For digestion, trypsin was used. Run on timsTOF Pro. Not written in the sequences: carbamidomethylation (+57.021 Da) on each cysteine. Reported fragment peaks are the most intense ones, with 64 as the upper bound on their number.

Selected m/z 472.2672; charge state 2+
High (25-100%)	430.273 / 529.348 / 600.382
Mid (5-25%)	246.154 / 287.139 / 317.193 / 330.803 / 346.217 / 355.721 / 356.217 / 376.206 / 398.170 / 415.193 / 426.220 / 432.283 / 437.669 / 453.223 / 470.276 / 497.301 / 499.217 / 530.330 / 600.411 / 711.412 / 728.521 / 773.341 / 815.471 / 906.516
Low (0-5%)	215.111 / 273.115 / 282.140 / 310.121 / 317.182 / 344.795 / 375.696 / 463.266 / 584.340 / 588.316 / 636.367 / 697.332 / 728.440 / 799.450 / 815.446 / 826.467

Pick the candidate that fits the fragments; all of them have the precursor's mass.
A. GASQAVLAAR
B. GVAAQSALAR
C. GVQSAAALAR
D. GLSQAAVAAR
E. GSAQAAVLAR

A fits best.

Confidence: 0.99
Fragment matches:
246.154 y2+
317.193 y3+
398.170 b5-NH3+
415.193 b5+
430.273 y4+
463.266 parent-H2O++
529.348 y5+
600.382 y6+
711.412 y7-NH3+
728.440 y7+
815.471 y8+